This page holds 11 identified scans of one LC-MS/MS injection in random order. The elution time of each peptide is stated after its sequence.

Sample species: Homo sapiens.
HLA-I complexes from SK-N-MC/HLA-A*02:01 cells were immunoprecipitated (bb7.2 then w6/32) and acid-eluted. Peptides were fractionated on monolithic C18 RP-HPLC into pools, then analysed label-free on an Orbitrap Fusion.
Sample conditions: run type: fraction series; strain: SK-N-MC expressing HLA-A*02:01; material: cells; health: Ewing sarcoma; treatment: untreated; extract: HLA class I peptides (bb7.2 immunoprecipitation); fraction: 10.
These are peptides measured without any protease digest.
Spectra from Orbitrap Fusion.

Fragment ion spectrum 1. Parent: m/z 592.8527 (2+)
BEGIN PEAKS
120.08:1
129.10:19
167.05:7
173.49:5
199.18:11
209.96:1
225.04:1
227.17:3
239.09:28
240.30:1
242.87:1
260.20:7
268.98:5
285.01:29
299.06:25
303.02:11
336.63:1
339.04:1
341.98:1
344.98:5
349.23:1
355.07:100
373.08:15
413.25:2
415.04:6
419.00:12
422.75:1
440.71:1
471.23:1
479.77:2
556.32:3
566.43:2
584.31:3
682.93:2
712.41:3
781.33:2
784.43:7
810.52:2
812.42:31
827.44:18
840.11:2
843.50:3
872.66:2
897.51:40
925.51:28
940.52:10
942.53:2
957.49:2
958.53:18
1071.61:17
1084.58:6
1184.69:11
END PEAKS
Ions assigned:
| m/z | ion |
|---|---|
| 260.20 | y2+ |
| 843.50 | y7+ |
| 958.53 | y8+ |
| 479.77 | y8++ |
| 1071.61 | y9+ |
| 227.17 | b2+ |
| 812.42 | b7+ |
| 925.51 | b8+ |
| 413.25 | y7-H2O++ |
| 940.52 | y8-H2O+ |
| 199.18 | a2+ |
| 784.43 | a7+ |
| 897.51 | a8+ |
| 1184.69 | precursor+ |
| 471.23 | int. ERGQ |
Putative peptide: LLDERGQIKL, confident, 99%
Elution time: 47.5 minutes

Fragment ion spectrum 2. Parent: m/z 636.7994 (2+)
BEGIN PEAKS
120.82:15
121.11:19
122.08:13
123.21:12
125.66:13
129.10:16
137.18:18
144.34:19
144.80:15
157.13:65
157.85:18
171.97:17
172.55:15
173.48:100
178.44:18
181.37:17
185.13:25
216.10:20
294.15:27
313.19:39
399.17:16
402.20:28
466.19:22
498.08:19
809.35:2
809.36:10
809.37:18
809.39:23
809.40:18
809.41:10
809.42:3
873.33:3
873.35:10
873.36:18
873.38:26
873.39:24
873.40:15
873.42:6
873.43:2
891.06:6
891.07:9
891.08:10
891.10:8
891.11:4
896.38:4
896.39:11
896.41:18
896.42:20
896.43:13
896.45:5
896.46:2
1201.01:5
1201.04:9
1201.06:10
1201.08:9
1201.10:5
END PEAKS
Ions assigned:
| m/z | ion |
|---|---|
| 294.15 | y2+ |
| 466.19 | y4+ |
| 873.38 | y7+ |
| 185.13 | b2+ |
| 313.19 | b3+ |
| 896.41 | y8-CH4SO+ |
| 157.13 | a2+ |
Putative peptide: ALQSPFYGDKM[Oxidation], probable, 95%
Elution time: 46.2 minutes

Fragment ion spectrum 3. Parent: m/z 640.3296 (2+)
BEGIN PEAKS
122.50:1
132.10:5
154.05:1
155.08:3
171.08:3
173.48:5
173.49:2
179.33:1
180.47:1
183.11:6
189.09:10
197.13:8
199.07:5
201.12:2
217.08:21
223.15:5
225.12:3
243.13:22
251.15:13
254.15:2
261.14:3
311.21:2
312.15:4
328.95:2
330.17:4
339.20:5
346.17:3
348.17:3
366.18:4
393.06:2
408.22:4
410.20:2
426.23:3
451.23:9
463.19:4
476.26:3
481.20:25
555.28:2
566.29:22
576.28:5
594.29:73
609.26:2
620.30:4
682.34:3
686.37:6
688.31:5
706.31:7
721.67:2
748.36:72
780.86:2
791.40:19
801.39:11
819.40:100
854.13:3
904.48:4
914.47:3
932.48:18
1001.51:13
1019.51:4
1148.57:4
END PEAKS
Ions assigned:
| m/z | ion |
|---|---|
| 132.10 | y1+ |
| 261.14 | y2+ |
| 686.37 | y7+ |
| 251.15 | b2+ |
| 366.18 | b3+ |
| 481.20 | b4+ |
| 594.29 | b5+ |
| 346.17 | b6++ |
| 748.36 | b7+ |
| 819.40 | b8+ |
| 410.20 | b8++ |
| 932.48 | b9+ |
| 1019.51 | b10+ |
| 243.13 | y2-H2O+ |
| 330.17 | y3-H2O+ |
| 348.17 | b3-H2O+ |
| 463.19 | b4-H2O+ |
| 576.28 | b5-H2O+ |
| 801.39 | b8-H2O+ |
| 1001.51 | b10-H2O+ |
| 223.15 | a2+ |
| 566.29 | a5+ |
| 791.40 | a8+ |
| 904.48 | a9+ |
| 155.08 | int. PG |
| 183.11 | int. LS-H2O |
| 189.09 | int. SE-CO |
| 199.07 | int. SE-H2O |
| 201.12 | int. LS |
| 217.08 | int. SE |
| 339.20 | int. LPGA |
| 426.23 | int. PGALS |
| 555.28 | int. PGALSE |
Putative peptide: HLDDLPGALSEL, confident, 99%
Elution time: 82.8 minutes

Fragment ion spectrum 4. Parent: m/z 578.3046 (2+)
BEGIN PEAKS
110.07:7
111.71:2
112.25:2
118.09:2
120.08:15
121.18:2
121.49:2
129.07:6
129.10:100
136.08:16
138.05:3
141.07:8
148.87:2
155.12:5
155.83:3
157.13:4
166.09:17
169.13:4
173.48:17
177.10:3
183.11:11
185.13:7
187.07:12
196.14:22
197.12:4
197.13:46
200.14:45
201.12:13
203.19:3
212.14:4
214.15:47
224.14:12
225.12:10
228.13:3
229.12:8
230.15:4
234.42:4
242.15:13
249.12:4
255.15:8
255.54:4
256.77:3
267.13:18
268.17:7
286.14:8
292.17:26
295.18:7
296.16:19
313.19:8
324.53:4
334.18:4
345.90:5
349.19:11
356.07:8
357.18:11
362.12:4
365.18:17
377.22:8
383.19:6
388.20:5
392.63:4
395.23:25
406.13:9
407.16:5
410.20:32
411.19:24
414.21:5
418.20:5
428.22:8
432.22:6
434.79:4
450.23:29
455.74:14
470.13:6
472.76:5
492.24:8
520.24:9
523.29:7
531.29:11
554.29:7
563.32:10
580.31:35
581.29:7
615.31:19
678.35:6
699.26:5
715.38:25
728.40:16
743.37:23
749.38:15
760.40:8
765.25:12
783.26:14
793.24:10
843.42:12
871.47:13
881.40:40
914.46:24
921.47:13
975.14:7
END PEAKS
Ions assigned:
| m/z | ion |
|---|---|
| 166.09 | y1+ |
| 267.13 | y2+ |
| 395.23 | y3+ |
| 615.31 | y5+ |
| 728.40 | y6+ |
| 843.42 | y7+ |
| 914.46 | y8+ |
| 242.15 | b2+ |
| 313.19 | b3+ |
| 428.22 | b4+ |
| 249.12 | y2-H2O+ |
| 377.22 | y3-H2O+ |
| 224.14 | b2-H2O+ |
| 225.12 | b2-NH3+ |
| 295.18 | b3-H2O+ |
| 296.16 | b3-NH3+ |
| 410.20 | b4-H2O+ |
| 411.19 | b4-NH3+ |
| 523.29 | b5-H2O+ |
| 580.31 | b6-H2O+ |
| 581.29 | b6-NH3+ |
| 743.37 | b7-H2O+ |
| 871.47 | b8-H2O+ |
| 214.15 | a2+ |
| 286.14 | int. DIG |
| 334.18 | int. IGY |
| 349.19 | int. GYK |
| 357.18 | int. ADIG |
| 450.23 | int. GYKT |
| 120.08 | imm F |
| 136.08 | imm Y |
Putative peptide: QLADIGYKTF, confident, 99%
Elution time: 59.7 minutes

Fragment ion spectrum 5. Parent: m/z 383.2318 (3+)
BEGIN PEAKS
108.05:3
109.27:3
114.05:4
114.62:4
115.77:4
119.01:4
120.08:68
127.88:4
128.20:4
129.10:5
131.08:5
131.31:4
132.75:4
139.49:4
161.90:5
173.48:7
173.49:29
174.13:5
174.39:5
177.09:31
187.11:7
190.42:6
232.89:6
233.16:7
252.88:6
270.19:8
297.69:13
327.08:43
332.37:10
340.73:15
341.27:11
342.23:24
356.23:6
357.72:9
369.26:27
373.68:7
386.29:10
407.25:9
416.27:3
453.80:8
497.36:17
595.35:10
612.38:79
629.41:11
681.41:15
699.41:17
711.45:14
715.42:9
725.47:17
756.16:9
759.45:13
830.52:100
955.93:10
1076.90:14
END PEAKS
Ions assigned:
| m/z | ion |
|---|---|
| 177.09 | y2+ |
| 270.19 | b2+ |
| 369.26 | b3+ |
| 497.36 | b4+ |
| 612.38 | b5+ |
| 711.45 | b6+ |
| 356.23 | b6++ |
| 595.35 | b5-NH3+ |
| 297.69 | b5-H2O++ |
| 341.27 | a3+ |
| 120.08 | imm F |
Putative peptide: RLVKDVFISA, confident, 99%
Elution time: 53.6 minutes

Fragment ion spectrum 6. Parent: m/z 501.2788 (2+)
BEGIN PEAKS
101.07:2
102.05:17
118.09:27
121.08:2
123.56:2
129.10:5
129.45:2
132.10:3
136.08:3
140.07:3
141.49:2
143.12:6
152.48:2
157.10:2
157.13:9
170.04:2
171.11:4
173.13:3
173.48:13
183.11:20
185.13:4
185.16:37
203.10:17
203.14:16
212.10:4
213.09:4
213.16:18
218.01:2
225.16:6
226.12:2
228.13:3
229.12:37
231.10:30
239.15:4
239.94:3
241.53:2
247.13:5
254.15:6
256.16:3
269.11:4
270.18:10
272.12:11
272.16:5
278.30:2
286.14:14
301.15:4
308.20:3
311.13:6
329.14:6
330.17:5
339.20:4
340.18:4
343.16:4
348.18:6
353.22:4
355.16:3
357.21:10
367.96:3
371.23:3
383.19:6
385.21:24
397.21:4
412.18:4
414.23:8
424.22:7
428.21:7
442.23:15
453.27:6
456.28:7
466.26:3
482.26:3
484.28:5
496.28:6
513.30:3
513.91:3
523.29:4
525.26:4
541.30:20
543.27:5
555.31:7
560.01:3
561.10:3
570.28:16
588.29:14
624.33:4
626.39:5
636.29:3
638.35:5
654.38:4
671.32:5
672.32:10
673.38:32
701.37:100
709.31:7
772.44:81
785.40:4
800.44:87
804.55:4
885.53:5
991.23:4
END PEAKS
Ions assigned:
| m/z | ion |
|---|---|
| 118.09 | y1+ |
| 247.13 | y2+ |
| 348.18 | y3+ |
| 213.16 | b2+ |
| 270.18 | b3+ |
| 385.21 | b4+ |
| 484.28 | b5+ |
| 541.30 | b6+ |
| 654.38 | b7+ |
| 229.12 | y2-H2O+ |
| 330.17 | y3-H2O+ |
| 466.26 | b5-H2O+ |
| 523.29 | b6-H2O+ |
| 185.16 | a2+ |
| 357.21 | a4+ |
| 456.28 | a5+ |
| 513.30 | a6+ |
| 626.39 | a7+ |
| 254.15 | int. GIT-H2O |
| 272.12 | int. GDV |
| 272.16 | int. GIT |
| 286.14 | int. LGD |
| 329.14 | int. GDVG |
| 371.23 | int. VGIT |
| 102.05 | imm E |
Putative peptide: VLGDVGITEV, confident, 99%
Elution time: 74.2 minutes

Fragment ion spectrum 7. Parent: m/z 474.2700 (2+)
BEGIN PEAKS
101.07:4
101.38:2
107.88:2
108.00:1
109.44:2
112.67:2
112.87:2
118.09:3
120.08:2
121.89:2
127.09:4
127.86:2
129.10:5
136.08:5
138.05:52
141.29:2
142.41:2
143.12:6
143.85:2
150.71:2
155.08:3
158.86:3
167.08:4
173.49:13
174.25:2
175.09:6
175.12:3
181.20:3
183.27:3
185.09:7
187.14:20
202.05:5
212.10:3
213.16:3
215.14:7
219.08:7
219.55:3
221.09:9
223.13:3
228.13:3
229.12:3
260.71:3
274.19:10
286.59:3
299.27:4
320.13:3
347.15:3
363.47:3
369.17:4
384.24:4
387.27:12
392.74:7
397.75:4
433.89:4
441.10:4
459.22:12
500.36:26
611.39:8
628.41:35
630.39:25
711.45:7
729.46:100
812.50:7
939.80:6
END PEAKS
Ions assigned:
| m/z | ion |
|---|---|
| 118.09 | y1+ |
| 274.19 | y2+ |
| 387.27 | y3+ |
| 500.36 | y4+ |
| 628.41 | y5+ |
| 729.46 | y6+ |
| 219.08 | b2+ |
| 320.13 | b3+ |
| 611.39 | y5-NH3+ |
| 711.45 | y6-H2O+ |
| 812.50 | y7-CH4SO+ |
| 155.08 | b2-CH4SO+ |
| 101.07 | imm Q |
Putative peptide: AM[Oxidation]TQIIRV, confident, 99%
Elution time: 39.9 minutes

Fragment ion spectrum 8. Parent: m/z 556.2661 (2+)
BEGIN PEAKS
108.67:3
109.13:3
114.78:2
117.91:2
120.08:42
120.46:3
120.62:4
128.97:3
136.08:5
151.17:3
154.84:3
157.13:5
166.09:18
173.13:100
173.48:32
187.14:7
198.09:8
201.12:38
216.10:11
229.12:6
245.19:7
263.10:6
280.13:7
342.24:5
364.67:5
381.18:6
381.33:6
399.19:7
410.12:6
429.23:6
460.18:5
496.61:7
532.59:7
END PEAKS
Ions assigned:
| m/z | ion |
|---|---|
| 166.09 | y1+ |
| 280.13 | y2+ |
| 381.18 | y3+ |
| 201.12 | b2+ |
| 429.23 | b4+ |
| 263.10 | y2-NH3+ |
| 173.13 | a2+ |
| 198.09 | int. TN-H2O |
| 216.10 | int. TN |
| 229.12 | int. LD |
| 120.08 | imm F |
Putative peptide: SLLDSTNTNF, confident, 99%
Elution time: 73.7 minutes

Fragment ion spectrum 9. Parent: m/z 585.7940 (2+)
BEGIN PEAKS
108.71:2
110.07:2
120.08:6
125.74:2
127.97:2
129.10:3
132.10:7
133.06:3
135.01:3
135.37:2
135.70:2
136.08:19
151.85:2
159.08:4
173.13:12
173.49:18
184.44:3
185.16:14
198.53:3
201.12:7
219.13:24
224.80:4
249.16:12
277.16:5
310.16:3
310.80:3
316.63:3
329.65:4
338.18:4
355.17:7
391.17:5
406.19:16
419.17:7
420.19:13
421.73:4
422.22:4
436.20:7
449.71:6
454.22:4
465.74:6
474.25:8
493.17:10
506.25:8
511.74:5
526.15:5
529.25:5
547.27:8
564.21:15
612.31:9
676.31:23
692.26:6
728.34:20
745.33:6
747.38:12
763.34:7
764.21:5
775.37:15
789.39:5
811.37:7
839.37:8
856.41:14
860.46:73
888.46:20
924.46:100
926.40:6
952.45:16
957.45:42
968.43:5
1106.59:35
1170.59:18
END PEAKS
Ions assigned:
| m/z | ion |
|---|---|
| 132.10 | y1+ |
| 219.13 | y2+ |
| 419.17 | b3+ |
| 547.27 | b4+ |
| 676.31 | b5+ |
| 839.37 | b6+ |
| 420.19 | b6++ |
| 952.45 | b7+ |
| 201.12 | y2-H2O+ |
| 355.17 | b3-CH4SO+ |
| 529.25 | b4-H2O+ |
| 612.31 | b5-CH4SO+ |
| 329.65 | b5-H2O++ |
| 775.37 | b6-CH4SO+ |
| 888.46 | b7-CH4SO+ |
| 811.37 | a6+ |
| 924.46 | a7+ |
| 1170.59 | precursor+ |
| 136.08 | imm Y |
Putative peptide: RM[Oxidation]DKEYLSL, confident, 99%
Elution time: 40.7 minutes

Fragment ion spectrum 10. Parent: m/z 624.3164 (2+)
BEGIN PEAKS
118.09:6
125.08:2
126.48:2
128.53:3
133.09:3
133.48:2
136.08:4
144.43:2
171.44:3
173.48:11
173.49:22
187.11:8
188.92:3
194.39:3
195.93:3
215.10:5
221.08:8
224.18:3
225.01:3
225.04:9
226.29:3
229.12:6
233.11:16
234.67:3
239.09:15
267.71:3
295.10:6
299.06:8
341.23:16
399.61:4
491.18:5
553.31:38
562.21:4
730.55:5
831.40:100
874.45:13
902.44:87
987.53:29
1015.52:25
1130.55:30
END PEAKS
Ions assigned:
| m/z | ion |
|---|---|
| 118.09 | y1+ |
| 233.11 | y2+ |
| 341.23 | b3+ |
| 553.31 | b5+ |
| 831.40 | b7+ |
| 902.44 | b8+ |
| 1015.52 | b9+ |
| 1130.55 | b10+ |
| 215.10 | y2-H2O+ |
| 874.45 | a8+ |
| 987.53 | a9+ |
| 229.12 | int. LD |
| 491.18 | int. PDYD |
| 562.21 | int. PDYDA |
| 136.08 | imm Y |
Putative peptide: RLAPDYDALDV, confident, 99%
Elution time: 63.6 minutes

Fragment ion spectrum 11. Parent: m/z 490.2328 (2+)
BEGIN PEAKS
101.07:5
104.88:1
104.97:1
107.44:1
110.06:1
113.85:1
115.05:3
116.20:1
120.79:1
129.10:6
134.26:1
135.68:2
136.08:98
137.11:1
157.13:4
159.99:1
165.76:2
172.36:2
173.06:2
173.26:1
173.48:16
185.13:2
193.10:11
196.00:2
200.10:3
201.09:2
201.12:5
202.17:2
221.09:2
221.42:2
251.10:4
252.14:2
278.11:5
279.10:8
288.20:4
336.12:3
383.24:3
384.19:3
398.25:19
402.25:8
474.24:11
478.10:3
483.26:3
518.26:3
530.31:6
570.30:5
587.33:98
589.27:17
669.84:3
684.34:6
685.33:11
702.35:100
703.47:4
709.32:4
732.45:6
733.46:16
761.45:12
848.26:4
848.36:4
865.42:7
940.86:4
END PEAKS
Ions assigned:
| m/z | ion |
|---|---|
| 288.20 | y2+ |
| 402.25 | y3+ |
| 530.31 | y4+ |
| 587.33 | y5+ |
| 702.35 | y6+ |
| 865.42 | y7+ |
| 115.05 | b2+ |
| 278.11 | b3+ |
| 848.36 | b8+ |
| 570.30 | y5-NH3+ |
| 684.34 | y6-H2O+ |
| 685.33 | y6-NH3+ |
| 173.06 | int. DG |
| 193.10 | int. GY-CO |
| 221.09 | int. GY |
| 251.10 | int. YD-CO |
| 279.10 | int. YD |
| 336.12 | int. GYD |
| 101.07 | imm Q |
| 136.08 | imm Y |
Putative peptide: GGYDGQNRL, confident, 99%
Elution time: 25.5 minutes